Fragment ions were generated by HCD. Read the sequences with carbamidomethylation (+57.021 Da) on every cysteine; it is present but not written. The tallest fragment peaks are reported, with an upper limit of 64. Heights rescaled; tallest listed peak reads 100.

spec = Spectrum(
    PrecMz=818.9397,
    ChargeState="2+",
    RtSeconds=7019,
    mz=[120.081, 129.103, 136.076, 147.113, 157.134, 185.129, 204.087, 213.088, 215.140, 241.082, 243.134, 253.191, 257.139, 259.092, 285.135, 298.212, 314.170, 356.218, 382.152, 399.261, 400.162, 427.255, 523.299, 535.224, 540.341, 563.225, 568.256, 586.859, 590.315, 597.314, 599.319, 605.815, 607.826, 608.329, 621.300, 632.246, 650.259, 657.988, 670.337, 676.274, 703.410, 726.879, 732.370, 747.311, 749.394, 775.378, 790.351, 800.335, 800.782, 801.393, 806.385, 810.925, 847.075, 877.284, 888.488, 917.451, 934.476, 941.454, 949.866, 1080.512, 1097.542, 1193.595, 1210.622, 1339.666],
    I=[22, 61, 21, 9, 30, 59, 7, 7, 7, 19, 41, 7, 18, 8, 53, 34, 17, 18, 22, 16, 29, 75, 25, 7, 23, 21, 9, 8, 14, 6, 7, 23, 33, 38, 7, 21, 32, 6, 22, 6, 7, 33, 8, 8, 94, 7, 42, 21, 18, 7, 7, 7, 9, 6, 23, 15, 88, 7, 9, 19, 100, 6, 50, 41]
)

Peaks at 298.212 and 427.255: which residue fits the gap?
A residue mass of 129.043, that of glutamate (E), matches the observed gap of 129.043.

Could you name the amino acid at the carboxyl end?
It is lysine (K).

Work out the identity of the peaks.
y1 +K = 147.113; y4 +GRY = 523.299; y6 +PE = 749.394; y8 +NA = 934.476; y9 +Y = 1097.542; y10 +L = 1210.622; y10(2+) = 605.815; y11 +E = 1339.666; y11(2+) = 670.337; y12(2+) +I = 726.879; b2 +AL = 185.129; b3 +I = 298.212; b4 +E = 427.255; b5 +L = 540.341; b6 +Y = 703.410; b8 +NA = 888.488; y1-H2O = 129.103; y6-NH3 = 732.370; y8-NH3 = 917.451; y9-NH3 = 1080.512; y10-NH3 = 1193.595; a2 = 157.134; a4 = 399.261; internal IE-CO = 215.140; internal IE = 243.134; internal LIE = 356.218; imm(Y) = 136.076

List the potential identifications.
ALIELYNAPEGRYK
Reliability: almost certain, 99%